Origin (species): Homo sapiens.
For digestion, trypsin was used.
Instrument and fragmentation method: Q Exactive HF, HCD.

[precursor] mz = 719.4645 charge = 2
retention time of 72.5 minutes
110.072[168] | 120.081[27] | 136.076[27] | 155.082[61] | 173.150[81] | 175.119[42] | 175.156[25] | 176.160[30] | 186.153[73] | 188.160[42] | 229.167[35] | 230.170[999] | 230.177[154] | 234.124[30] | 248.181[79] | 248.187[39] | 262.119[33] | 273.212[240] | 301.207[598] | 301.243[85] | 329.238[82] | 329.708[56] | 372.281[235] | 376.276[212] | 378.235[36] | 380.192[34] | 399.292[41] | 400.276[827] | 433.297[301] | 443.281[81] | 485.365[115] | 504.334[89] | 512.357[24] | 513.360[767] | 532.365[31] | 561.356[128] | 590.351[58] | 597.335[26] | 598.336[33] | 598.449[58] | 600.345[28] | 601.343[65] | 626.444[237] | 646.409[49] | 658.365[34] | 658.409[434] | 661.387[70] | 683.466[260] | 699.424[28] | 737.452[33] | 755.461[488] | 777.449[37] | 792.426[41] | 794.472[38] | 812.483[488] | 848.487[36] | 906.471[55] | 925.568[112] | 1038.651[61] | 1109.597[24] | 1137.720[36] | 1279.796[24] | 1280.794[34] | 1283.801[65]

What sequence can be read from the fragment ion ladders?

Charge 2+ and m/z 719.4645 put the neutral mass of the precursor at 1436.914 Da.

y ladder as read from the C-terminus, with water plus a proton (19.018) as the base:
y1 376.276: +357.258 = K(+229.16)
y2 433.297: +57.021 = G
y3 504.334: +71.037 = A
y4 561.356: +57.022 = G
y5 658.409: +97.053 = P
y6 755.461: +97.052 = P
y7 812.483: +57.022 = G
y8 925.568: +113.085 = L/I
y9 1038.651: +113.083 = L/I
y10 1137.720: +99.069 = V
Last y -> MH+ (whole peptide): 300.20 = A with the terminal +229.16

Start at 1.007 (a proton) and follow the b series from the N-terminus:
b1 301.207: +300.200 = A with the terminal +229.16
b2 400.276: +99.069 = V
b3 513.360: +113.084 = L/I
b4 626.444: +113.084 = L/I
b5 683.466: +57.022 = G

(+229.16)-AVLLGPPGAGK(+229.16) is the matched peptide, and its calculated mass is 1436.912 Da. The ladders do not distinguish L from I.

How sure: 0.99
Interpreted peaks:
230.170 intact tag
400.276 b2
513.360 b3
301.207 b1
755.461 y6
812.483 y7
658.409 y5
433.297 y2
683.466 b5
273.212 a1
626.444 b4
372.281 a2
376.276 y1
561.356 y4
485.365 a3
925.568 y8
504.334 y3
155.082 internal GP
1038.651 y9
598.449 a4
329.708 y5^2
378.235 y6^2
1137.720 y10
380.192 internal PPGAG